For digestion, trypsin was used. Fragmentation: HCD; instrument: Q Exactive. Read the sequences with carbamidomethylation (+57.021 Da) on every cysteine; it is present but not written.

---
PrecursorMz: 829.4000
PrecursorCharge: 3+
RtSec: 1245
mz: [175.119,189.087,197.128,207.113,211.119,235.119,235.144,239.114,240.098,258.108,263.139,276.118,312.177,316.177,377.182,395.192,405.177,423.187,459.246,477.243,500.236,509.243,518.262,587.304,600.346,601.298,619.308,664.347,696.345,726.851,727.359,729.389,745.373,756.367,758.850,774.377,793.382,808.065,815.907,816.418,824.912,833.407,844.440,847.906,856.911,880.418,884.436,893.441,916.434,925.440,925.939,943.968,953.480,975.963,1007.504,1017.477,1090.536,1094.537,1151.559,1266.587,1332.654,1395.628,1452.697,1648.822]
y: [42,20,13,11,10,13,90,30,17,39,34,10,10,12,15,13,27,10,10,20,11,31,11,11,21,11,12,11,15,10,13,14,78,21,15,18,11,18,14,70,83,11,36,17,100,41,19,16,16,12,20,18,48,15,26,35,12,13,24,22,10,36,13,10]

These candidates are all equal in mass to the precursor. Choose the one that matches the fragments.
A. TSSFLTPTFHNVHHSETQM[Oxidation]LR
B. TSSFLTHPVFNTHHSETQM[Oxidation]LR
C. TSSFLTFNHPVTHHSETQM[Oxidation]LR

B, sequence TSSFLTHPVFNTHHSETQM[Oxidation]LR. Matches among the b and y ions: 12 for A, 15 for B and 12 for C.

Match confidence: 99%
Interpreted peaks: 856.91 (y14++), 824.91 (y14-CH4SO++), 816.42 (y7-CH4SO), 953.48 (y8-CH4SO), 175.12 (y1), 880.42 (y7), 258.11 (b3-H2O), 1017.48 (y8), 509.24 (y8++), 405.18 (b4-H2O), 756.37 (b7-H2O), 600.35 (y5-CH4SO), 477.24 (y8-CH4SO++), 189.09 (b2), 925.94 (y15++ isotope), 774.38 (b7), 808.07 (p-CH4SO+++), 943.97 (y16-CH4SO++), 847.91 (y14-H2O++), 893.44 (y15-CH4SO++), 916.43 (y15-H2O++), 975.96 (y16++), 696.35 (int. PVFNTH), 758.85 (y12++), 729.39 (y6-CH4SO), 1452.70 (b13-NH3), 395.19 (a4), 727.36 (b13-NH3++ isotope), 925.44 (y15++), 1090.54 (y9-CH4SO), 619.31 (b6-H2O), 500.24 (y8-H2O++), 664.35 (y5), 793.38 (y6), 518.26 (b5-H2O), 1332.65 (b12), 276.12 (b3), 1648.82 (y14-CH4SO), 726.85 (b13-NH3++), 423.19 (b4)